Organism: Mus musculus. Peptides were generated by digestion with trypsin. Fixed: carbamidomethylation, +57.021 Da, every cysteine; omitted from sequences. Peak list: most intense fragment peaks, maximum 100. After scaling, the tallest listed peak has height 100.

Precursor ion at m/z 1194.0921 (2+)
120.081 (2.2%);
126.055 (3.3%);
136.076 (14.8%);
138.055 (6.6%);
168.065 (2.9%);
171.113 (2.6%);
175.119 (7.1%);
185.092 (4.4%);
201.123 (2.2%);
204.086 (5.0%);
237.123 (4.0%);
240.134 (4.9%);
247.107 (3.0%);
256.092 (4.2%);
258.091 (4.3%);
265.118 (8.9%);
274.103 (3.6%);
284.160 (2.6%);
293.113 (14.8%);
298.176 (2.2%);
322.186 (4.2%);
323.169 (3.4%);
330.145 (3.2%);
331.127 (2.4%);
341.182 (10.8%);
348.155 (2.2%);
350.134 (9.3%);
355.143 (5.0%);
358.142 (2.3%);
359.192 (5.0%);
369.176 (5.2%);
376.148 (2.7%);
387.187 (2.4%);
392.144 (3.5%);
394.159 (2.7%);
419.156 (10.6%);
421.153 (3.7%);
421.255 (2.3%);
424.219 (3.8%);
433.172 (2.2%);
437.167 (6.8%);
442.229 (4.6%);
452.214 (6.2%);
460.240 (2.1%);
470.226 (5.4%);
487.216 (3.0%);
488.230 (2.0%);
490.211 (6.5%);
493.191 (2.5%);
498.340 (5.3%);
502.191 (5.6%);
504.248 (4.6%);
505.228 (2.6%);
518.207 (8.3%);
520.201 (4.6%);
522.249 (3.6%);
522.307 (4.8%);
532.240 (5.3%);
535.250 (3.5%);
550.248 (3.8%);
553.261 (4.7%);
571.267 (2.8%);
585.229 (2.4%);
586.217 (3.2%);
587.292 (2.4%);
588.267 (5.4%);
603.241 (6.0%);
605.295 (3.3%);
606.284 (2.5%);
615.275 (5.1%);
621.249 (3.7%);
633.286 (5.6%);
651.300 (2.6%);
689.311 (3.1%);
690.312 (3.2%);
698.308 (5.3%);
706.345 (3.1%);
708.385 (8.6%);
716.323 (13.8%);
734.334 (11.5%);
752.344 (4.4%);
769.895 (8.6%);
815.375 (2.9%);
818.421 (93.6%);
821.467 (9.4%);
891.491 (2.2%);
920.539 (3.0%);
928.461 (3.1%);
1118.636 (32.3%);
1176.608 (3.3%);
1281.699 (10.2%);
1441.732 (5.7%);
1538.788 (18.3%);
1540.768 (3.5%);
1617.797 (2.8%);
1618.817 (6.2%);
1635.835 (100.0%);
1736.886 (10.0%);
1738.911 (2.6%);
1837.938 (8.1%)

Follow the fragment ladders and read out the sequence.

With m/z 1194.0921 and charge 2+, the precursor has a neutral mass of 2386.170 Da.

With water plus a proton (19.018) as the starting point, the y ladder from the C-terminus reads:
y1 175.119: +156.101 = R
y2 322.186: +147.067 = F
y3 421.255: +99.069 = V
y4 522.307: +101.052 = T
y5 708.385: +186.078 = W
y6 821.467: +113.082 = L/I
y7 920.539: +99.072 = V
y9 1118.636: +198.097 = a gap (could be P + T, in either order)
y10 1281.699: +163.063 = Y
y11 1441.732: +160.033 = C(+57.02)
y12 1538.788: +97.056 = P
y13 1635.835: +97.047 = P
y14 1736.886: +101.051 = T
y15 1837.938: +101.052 = T
From the last y ion to the intact peptide (MH+): 549.24 = residues not identified by this step

b series, N-terminal residue first, counted from a proton (1.007):
b2 293.113: +292.106 = a gap (could be E + Y, in either order)
b3 350.134: +57.021 = G
b4 437.167: +87.033 = S
b5 550.248: +113.081 = L/I
b6 651.300: +101.052 = T
b7 752.344: +101.044 = T

Sequence with mass gaps: [292.106 Da]GSLTTPPCY[198.097 Da]VLWTVFR. Each L may be isoleucine.

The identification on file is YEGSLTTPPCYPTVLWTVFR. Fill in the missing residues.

292.106 = YE (calculated 292.106)
198.097 = PT (calculated 198.100)
Whole peptide: calculated 2386.167 Da, measured 2386.170.

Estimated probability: 0.99
Assignments: 120.081 Imm-F | 136.076 Imm-Y | 175.119 y(1)+ | 201.123 SL internal | 256.092 EGS-H2O internal | 258.091 PC internal | 265.118 a(2)+ | 274.103 EGS internal | 293.113 b(2)+ | 298.176 PTV internal | 322.186 y(2)+ | 350.134 b(3)+ | 355.143 PPC internal | 359.192 GSLT internal | 387.187 EGSL internal | 419.156 b(4)-H2O+ | 421.153 PCY internal | 421.255 y(3)+ | 437.167 b(4)+ | 518.207 PPCY internal | 522.307 y(4)+ | 532.240 b(5)-H2O+ | 550.248 b(5)+ | 633.286 b(6)-H2O+ | 651.300 b(6)+ | 708.385 y(5)+ | 734.334 b(7)-H2O+ | 752.344 b(7)+ | 769.895 y(12)++ | 818.421 y(13)++ | 821.467 y(6)+ | 920.539 y(7)+ | 1118.636 y(9)+ | 1281.699 y(10)+ | 1441.732 y(11)+ | 1538.788 y(12)+ | 1618.817 y(13)-NH3+ | 1635.835 y(13)+ | 1736.886 y(14)+ | 1837.938 y(15)+